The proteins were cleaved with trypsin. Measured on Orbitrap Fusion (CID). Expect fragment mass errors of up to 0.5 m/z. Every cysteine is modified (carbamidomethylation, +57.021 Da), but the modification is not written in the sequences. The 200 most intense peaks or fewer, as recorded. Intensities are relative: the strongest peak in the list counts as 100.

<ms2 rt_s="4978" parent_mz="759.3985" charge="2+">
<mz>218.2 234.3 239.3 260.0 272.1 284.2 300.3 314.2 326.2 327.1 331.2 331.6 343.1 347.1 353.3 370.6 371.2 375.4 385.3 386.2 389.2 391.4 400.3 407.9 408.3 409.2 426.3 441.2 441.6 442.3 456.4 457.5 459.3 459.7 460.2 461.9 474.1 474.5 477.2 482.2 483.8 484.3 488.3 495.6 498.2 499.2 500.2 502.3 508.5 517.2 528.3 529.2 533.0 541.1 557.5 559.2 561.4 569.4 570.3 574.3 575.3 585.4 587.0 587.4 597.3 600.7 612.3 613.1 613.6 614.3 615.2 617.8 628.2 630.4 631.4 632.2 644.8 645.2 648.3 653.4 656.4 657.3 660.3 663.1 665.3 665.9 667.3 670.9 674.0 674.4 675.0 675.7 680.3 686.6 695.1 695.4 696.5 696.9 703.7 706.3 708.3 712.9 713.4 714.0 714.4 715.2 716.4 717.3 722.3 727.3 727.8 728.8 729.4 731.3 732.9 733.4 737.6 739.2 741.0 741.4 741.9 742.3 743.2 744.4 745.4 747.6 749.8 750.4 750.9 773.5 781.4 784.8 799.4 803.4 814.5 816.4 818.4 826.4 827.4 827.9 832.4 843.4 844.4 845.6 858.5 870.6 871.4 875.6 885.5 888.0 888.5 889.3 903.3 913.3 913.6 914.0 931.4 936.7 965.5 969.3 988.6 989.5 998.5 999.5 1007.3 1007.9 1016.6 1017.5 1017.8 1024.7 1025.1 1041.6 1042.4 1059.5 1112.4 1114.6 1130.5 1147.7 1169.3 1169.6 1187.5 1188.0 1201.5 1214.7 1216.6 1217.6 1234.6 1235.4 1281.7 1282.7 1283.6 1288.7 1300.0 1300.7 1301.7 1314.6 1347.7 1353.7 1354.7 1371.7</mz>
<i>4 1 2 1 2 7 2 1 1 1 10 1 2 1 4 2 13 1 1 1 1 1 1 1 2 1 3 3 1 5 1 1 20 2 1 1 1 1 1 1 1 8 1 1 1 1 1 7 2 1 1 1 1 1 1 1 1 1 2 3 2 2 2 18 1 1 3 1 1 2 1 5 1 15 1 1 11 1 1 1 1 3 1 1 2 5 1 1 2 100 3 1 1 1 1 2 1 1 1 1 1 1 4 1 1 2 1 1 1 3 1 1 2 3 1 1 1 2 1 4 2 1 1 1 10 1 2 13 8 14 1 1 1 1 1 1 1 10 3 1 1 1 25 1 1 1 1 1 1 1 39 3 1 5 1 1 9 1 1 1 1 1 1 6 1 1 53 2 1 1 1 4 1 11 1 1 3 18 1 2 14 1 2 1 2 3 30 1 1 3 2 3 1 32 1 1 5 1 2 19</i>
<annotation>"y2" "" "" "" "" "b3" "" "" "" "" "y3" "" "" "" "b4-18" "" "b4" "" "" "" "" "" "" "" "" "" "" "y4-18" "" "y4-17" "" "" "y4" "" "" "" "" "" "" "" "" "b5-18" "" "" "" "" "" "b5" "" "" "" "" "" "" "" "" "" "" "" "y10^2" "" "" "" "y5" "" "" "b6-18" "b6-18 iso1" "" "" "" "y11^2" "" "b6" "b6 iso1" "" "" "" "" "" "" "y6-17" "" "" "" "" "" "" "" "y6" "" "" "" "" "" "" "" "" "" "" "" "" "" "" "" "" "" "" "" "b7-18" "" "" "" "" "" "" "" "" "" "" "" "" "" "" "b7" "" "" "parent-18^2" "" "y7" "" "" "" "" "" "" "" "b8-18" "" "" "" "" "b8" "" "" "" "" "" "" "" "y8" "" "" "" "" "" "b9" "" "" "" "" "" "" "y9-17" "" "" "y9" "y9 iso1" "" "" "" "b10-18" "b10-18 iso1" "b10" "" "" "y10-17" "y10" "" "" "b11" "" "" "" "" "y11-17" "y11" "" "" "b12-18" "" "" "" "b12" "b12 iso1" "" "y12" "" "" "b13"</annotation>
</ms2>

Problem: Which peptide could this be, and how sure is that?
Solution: AVLSMQDVSQQIAK
Estimated probability: 99%

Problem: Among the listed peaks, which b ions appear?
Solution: b3, b4, b5, b6, b7, b8, b9, b10, b11, b12 and b13.

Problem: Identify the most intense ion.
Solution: Peak at m/z 674.4, assigned y6: the last 6 residues (SQQIAK), charge 1+.

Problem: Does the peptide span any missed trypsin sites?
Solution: None present.

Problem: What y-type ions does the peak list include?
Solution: y2, y3, y4, y5, y6, y7, y8, y9, y10, y11 and y12.